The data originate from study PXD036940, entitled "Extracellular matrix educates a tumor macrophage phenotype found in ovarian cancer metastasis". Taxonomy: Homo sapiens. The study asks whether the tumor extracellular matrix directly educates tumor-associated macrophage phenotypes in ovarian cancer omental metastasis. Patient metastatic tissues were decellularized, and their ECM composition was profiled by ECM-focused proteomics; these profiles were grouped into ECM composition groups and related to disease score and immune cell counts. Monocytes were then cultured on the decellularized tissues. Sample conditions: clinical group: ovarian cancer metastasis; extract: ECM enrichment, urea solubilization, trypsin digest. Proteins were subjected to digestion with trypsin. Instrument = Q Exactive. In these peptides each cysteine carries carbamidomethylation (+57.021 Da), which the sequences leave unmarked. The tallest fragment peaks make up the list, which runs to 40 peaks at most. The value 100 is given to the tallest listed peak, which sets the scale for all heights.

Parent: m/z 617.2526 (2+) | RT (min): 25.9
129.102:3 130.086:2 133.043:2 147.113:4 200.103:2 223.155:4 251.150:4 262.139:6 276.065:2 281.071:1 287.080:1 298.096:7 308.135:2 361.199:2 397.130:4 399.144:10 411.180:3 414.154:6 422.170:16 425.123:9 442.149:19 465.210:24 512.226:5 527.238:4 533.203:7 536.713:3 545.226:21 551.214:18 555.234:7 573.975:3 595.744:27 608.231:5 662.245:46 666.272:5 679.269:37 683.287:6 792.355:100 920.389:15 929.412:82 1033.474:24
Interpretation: (+43.01)-TCHIQECDK
Confidence in the match: 85%
Modifications: carbamylation on the N-terminus; Precursor error: -0.6 ppm; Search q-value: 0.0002; Residues whose order the peaks leave open: none
Ions assigned: [(792.36, "y6"), (929.41, "y7"), (662.25, "y5-NH3"), (679.27, "y5"), (465.21, "y7++"), (545.23, "y8++"), (442.15, "b3"), (551.21, "y4"), (422.17, "y3"), (533.20, "y4-H2O"), (298.10, "int CH"), (555.23, "b4"), (262.14, "y2"), (414.15, "a3"), (683.29, "b5"), (666.27, "b5-NH3"), (527.24, "a4"), (251.15, "int HI"), (147.11, "y1"), (223.16, "int HI-CO"), (129.10, "y1-H2O"), (536.71, "y8-NH3++"), (411.18, "int CHI"), (133.04, "imm C(cam)"), (130.09, "y1-NH3"), (276.07, "int CD"), (287.08, "b2-H2O")]